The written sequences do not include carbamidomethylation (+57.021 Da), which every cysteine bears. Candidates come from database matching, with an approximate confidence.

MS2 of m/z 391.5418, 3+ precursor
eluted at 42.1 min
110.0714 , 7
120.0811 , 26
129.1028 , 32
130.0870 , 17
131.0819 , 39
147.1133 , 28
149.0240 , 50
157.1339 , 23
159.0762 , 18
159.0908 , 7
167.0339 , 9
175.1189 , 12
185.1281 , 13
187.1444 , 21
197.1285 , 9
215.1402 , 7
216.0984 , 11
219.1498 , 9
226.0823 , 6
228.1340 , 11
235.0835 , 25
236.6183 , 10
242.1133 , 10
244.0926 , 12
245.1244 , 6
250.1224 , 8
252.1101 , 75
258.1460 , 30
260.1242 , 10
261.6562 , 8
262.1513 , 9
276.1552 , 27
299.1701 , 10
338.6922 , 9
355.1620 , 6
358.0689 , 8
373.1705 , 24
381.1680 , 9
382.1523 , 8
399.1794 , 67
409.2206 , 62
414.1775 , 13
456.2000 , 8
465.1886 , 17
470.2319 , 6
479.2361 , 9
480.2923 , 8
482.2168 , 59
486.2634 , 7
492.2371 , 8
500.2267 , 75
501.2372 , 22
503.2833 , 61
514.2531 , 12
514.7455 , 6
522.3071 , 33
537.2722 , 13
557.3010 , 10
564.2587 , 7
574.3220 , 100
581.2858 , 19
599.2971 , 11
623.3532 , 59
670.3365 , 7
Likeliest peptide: NHFTVALNEK
Confidence: 99%
Modifications: none
Formula: C52H81N15O16
Error: +4.3 ppm
Intensity explained: 59%
Measured neutral mass: 1171.604 Da
Residues whose order the peaks leave open: N1-H2, L7-N8
Marked peaks:
mz,ion
147.1133,y1+
276.1552,y2+
503.2833,y4+
574.3220,y5+
252.1101,b2+
399.1794,b3+
500.2267,b4+
599.2971,b5+
670.3365,b6+
129.1028,y1-H2O+
130.0870,y1-NH3+
258.1460,y2-H2O+
373.1705,y3-NH3+
557.3010,y5-NH3+
235.0835,b2-NH3+
381.1680,b3-H2O+
382.1523,b3-NH3+
482.2168,b4-H2O+
581.2858,b5-H2O+
157.1339,internal AL-CO
185.1281,internal AL
216.0984,internal NE-CO
226.0823,internal NE-H2O
228.1340,internal LN
244.0926,internal NE
299.1701,internal ALN
110.0714,Imm-H
120.0811,Imm-F

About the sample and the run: The proteins underwent trypsin digestion. Run on Orbitrap Fusion Lumos, fragmented with HCD.